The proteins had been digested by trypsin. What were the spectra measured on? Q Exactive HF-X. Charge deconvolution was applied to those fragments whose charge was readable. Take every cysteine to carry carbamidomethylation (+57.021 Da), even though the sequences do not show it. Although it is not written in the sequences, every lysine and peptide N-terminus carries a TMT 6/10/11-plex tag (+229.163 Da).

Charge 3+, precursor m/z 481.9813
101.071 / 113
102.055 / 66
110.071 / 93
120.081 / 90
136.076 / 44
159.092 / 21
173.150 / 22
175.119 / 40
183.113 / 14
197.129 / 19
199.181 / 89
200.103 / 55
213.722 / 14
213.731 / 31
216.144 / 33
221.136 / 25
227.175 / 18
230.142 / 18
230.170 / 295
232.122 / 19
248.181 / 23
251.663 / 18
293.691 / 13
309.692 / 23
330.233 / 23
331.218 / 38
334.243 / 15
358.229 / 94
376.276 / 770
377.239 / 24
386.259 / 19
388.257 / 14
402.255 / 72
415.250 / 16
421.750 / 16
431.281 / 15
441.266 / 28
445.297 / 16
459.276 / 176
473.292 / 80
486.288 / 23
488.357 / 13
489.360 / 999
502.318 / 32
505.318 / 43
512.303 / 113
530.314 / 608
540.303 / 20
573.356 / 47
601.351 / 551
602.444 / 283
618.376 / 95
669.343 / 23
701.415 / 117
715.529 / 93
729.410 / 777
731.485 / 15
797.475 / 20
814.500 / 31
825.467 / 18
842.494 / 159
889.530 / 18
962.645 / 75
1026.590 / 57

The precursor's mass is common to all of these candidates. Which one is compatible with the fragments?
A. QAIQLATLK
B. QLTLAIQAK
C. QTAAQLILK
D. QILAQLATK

Final answer: C, QTAAQLILK. b and y ions with a match: 3 for A, 2 for B, 10 for C and 2 for D.

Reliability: 99%
Matched peaks: imm Q (101.071), internal-LI-CO (199.181), internal-AQ (200.103), internal-LI (227.175), whole tag (230.170), a1 (330.233), b1 (358.229), y1 (376.276), a2 (431.281), b2-H2O (441.266), b2 (459.276), y2 (489.360), a3 (502.318), b3-H2O (512.303), b3 (530.314), a4 (573.356), b4 (601.351), y3 (602.444), a5 (701.415), y4 (715.529), b5 (729.410), a6 (814.500), b6-NH3 (825.467), b6 (842.494)